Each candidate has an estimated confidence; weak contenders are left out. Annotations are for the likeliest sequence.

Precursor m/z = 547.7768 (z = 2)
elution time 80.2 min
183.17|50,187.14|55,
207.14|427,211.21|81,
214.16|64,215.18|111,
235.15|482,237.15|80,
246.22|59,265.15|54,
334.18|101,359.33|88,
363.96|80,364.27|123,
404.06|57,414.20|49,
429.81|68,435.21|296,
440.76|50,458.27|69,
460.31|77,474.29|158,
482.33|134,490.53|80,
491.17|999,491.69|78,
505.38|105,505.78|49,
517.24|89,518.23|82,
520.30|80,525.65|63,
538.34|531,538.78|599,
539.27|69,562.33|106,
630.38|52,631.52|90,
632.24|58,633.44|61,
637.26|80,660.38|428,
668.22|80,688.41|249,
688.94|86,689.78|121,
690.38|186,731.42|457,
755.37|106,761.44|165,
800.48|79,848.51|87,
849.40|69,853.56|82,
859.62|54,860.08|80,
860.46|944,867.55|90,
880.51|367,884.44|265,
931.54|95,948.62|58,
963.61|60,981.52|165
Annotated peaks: 246.22: y2, 359.33: y3, 474.29: y4, 660.38: y5, 731.42: y6, 860.46: y7, 931.54: y8, 235.15: b2, 364.27: b3, 435.21: b4, 849.40: b7, 207.14: a2, 538.78: p-18^2
Candidates, best first:
#1 YAEAWDIVK [almost certain]
Elemental formula: C52H75N11O15; Theoretical neutral mass: 1093.5444 Da; Explained intensity: 40%; Backbone bonds with an ion: 7 of 8; Protein match: CTP synthase (AB1Y20_015170, A0AB34JXR5); Position in protein: 484-492; Residues the ladder does not order: V8-K9

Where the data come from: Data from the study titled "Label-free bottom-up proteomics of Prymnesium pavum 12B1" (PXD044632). The analysed material came from Prymnesium parvum. Recorded for this sample: strain: 12B1; material: lyophilized cell pellet; extract: tryptic peptides (urea/SDS lysate). Cleavage enzyme: trypsin. Note that the data were acquired on Orbitrap Fusion with CID fragmentation. Fragment tolerance: 0.5 m/z.